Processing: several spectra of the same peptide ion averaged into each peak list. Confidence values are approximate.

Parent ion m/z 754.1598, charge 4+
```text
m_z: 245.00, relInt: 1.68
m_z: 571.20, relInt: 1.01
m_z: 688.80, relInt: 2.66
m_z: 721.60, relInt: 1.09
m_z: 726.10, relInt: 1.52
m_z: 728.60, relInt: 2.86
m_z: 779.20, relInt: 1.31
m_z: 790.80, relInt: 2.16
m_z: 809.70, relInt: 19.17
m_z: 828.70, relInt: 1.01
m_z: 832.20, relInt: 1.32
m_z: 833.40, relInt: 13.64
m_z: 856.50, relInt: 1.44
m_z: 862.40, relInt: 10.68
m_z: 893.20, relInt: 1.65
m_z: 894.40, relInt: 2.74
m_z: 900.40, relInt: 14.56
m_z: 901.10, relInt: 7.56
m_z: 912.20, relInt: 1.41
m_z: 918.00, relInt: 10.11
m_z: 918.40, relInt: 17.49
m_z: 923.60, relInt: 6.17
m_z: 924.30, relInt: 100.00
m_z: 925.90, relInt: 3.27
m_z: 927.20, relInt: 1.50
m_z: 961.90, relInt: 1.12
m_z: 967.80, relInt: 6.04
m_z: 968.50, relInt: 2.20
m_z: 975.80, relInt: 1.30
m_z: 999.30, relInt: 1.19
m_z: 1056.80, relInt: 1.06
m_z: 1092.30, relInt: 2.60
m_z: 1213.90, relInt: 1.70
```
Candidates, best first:
1. LMANSAGSVADLVEVGIRVEGLADVIMKR | 0.99
Calculated monoisotopic mass: 3012.6100 Da
Share of listed intensity explained: 74%
From protein: Vitellogenin-2 (VTG2, P02845)
Organism: Gallus gallus
Residues whose order the peaks leave open: S8-V9, A10-R29
Peak assignments:
mz,ion
728.60,y20^3
790.80,y22^3
809.70,y23^3
833.40,y24^3
862.40,y25^3
900.40,y26^3
918.00,y27-H2O^3
924.30,y27^3
967.80,y28^3
1092.30,y20^2

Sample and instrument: The sample was prepared from Gallus gallus. Fragmentation type: CID. Fragment tolerance: 0.5 m/z.